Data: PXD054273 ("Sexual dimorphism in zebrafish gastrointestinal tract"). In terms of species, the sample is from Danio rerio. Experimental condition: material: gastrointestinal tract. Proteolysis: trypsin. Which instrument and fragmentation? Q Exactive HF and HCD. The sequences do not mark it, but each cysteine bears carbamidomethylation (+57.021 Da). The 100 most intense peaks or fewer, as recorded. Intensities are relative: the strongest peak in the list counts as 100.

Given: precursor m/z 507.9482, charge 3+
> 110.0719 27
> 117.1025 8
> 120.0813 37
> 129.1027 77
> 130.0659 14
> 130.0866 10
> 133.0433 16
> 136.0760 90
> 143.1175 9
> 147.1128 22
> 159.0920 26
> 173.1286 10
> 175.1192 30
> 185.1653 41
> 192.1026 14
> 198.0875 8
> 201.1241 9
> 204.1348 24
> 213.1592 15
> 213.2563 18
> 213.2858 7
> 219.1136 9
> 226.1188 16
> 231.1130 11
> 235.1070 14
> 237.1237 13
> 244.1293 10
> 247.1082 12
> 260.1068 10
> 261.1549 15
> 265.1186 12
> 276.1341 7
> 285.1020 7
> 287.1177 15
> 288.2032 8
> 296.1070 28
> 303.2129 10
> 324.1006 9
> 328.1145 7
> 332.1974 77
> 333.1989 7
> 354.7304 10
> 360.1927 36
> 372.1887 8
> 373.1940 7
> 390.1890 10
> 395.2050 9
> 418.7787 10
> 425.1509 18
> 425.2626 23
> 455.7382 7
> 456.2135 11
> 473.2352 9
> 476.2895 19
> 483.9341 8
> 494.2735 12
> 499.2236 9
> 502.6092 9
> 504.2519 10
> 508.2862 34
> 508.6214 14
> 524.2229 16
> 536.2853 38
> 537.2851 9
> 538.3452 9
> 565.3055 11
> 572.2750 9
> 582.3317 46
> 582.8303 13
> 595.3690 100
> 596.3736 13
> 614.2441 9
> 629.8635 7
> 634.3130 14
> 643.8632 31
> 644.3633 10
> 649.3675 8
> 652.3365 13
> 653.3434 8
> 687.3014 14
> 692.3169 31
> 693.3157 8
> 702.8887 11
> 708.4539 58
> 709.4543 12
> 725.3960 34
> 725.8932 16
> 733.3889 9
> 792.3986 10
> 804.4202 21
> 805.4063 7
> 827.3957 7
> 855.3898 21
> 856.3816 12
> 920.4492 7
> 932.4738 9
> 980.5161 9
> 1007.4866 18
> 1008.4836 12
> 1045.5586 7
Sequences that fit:
* YTVILQAVSEDKR, probability 90%
Molecular formula: C67H112N18O22; Calculated mass: 1520.8199 Da; Precursor error: +1.9 ppm; Matched intensity: 13%; Bonds covered: 8 of 12; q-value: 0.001; From protein: Tenascin isoform X1 (tnca, A0AB32TRK9); Position in protein: 2086-2098; Precursor neutral mass: 1520.823 Da; Order not shown by the fragments: Y1-T2, V3-I4, S9-D11
Ion assignments: imm. Y = 136.08, y1 = 175.12, a2 = 237.12, b2-H2O = 247.11, b2 = 265.12, y2 = 303.21, y5 = 634.31, y6 = 733.39, y7 = 804.42, y8 = 932.47, y9 = 1045.56